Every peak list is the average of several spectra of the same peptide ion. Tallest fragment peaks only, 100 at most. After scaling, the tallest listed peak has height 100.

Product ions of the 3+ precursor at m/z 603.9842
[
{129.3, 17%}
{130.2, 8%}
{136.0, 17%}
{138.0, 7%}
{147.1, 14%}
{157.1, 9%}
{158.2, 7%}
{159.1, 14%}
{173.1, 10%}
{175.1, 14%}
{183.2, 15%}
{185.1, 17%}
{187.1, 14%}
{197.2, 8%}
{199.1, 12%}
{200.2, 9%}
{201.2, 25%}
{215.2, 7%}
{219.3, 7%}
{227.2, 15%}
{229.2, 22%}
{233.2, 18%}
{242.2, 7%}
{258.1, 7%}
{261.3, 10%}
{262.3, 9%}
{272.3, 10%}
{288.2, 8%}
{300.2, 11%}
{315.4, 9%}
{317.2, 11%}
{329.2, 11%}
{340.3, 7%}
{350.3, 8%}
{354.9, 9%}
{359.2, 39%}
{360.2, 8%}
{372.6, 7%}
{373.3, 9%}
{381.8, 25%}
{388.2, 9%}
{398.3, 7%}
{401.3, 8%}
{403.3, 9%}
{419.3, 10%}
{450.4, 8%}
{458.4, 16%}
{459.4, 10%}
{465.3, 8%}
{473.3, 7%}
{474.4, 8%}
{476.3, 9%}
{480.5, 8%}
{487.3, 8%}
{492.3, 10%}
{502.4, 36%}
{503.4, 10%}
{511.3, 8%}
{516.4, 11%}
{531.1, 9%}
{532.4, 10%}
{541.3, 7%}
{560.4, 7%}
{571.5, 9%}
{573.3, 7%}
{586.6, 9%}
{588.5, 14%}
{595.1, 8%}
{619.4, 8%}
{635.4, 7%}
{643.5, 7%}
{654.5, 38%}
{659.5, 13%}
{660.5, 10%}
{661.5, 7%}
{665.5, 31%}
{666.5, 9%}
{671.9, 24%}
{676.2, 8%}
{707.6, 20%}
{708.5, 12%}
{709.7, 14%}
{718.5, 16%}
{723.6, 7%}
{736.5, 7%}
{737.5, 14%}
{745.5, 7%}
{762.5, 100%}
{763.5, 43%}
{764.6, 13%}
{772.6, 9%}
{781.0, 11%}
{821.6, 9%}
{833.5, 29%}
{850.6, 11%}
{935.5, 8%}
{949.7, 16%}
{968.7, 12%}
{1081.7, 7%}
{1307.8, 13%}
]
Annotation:
y1 +R	175.1
y2 +I	288.2
y3 +I	401.3
y4 +T	502.4
y5 +Y	665.5
y6 +P	762.5
y6(2+)	381.8
b2 +AE	201.2
b3 +Q	329.2
b4 +Y	492.3
b9	935.5
b11(2+) +LP	573.3
y1-18	157.1
y6-17	745.5
b2-18	183.2
b4-18	474.4
a2	173.1
y4+i	503.4
y5+i	666.5
y6+i	763.5
Best match: AEQYLADSGLPYTIIR
Confidence: confident
Could also be: none
Modified residues: none; Molecular formula: C82H128N20O26; Share of listed intensity explained: 30%

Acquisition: The sample is from Zea mays. Peptides were fragmented with HCD. MS2 resolution: low (0.5 m/z tolerance).